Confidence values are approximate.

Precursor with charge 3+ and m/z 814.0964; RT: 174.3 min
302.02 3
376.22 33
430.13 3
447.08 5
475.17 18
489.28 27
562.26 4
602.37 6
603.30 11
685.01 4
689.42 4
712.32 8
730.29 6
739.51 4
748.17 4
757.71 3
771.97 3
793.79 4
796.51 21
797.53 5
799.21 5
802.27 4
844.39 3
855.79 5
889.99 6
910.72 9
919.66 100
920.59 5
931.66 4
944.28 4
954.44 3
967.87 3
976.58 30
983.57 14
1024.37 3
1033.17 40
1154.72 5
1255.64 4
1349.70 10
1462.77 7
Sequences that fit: {"(+42.01)-MDWQPDEQGLQQVLQLLK(+229.16)": "90%"}
Explained intensity: 71%
Measured neutral mass: 2439.267 Da
Fragment matches: 376.22 is y1; 447.08 is a3; 475.17 is b3; 489.28 is y2; 602.37 is y3; 603.30 is b4; 685.01 is y10 2+; 799.21 is b13 2+; 855.79 is b14 2+; 910.72 is y14-H2O 2+ or b15-H2O 2+; 919.66 is y14 2+; 944.28 is b7; 976.58 is b16 2+; 983.57 is y15 2+; 1033.17 is b17 2+

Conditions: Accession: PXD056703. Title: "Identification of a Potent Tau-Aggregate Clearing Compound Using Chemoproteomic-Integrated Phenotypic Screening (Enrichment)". Organism(s): Homo sapiens. Sample details: strain: SH-SY5Y; material: cell lysate; extract: streptavidin enrichment of probe-labelled proteins. The protein sample was treated with trypsin for digestion. Instrument used: Orbitrap Fusion Lumos. Fragmentation used: CID. The fragment scans are low resolution (about ±0.5 m/z).